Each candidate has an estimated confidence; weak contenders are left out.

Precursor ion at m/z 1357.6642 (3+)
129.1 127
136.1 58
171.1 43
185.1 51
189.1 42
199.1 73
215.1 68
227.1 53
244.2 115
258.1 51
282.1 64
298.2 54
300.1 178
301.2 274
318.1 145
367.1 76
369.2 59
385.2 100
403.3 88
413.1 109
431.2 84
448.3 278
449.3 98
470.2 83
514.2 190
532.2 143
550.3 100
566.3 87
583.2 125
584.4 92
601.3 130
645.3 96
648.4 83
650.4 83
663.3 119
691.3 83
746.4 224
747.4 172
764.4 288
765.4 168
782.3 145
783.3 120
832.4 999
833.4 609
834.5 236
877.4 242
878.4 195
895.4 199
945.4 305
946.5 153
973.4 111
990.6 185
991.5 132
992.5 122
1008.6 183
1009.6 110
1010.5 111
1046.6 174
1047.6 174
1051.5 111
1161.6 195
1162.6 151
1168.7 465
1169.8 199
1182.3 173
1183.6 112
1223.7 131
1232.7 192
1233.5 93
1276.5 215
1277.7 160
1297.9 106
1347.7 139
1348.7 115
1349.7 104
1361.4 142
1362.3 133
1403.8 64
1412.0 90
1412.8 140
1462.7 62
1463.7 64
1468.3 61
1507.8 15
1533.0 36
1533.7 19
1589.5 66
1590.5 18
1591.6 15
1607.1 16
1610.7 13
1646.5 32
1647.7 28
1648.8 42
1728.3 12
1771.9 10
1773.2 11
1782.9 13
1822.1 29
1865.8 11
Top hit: ESTLTSYIILQTEEKPSSLSTDGQDADDTLPSSIFGPK (prob. 99%)
Modified residues: none | Chemical formula: C176H280N42O68 | Bonds covered: 18 of 37 | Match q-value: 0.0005 | Protein match: Protein cordon-bleu (Cobl, Q5NBX1) | Taxon: Mus musculus | Observed mass: 4069.971 Da | Residues the ladder does not order: E1-T3, S6-Y7, L10-Q11, E13-D25, P31-S32, S33-I34, P37-K38
Annotation: [(244.2, "y2"), (301.2, "y3"), (448.3, "y4"), (648.4, "y6"), (832.4, "y8"), (945.4, "y9"), (1046.6, "y10"), (1161.6, "y11"), (1276.5, "y12"), (1347.7, "y13"), (1361.4, "y26^2+"), (1412.0, "y27^2+"), (318.1, "b3"), (431.2, "b4"), (532.2, "b5"), (782.3, "b7"), (895.4, "b8"), (1008.6, "b9"), (129.1, "y1-H2O"), (227.1, "y2-NH3"), (199.1, "b2-H2O"), (300.1, "b3-H2O"), (413.1, "b4-H2O"), (514.2, "b5-H2O"), (601.3, "b6-H2O"), (764.4, "b7-H2O"), (877.4, "b8-H2O"), (990.6, "b9-H2O"), (189.1, "a2"), (136.1, "immonium Y"), (449.3, "y4 13C"), (765.4, "b7-H2O 13C"), (833.4, "y8 13C"), (946.5, "y9 13C"), (991.5, "b9-H2O 13C"), (1009.6, "b9 13C"), (1162.6, "y11 13C"), (1277.7, "y12 13C"), (1348.7, "y13 13C")]

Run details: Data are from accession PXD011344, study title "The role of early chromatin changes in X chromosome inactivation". Species sampled: Mus musculus. The sample: strain: TX1072 female embryonic stem cell line or derived clone; material: embryonic stem cell nuclear extract; extract: anti-FLAG immunoprecipitation, on-bead digest. Enzyme used for proteolysis: trypsin. The instrument was Orbitrap Fusion, and the fragmentation method was HCD. Expect fragment mass errors of up to 0.5 m/z.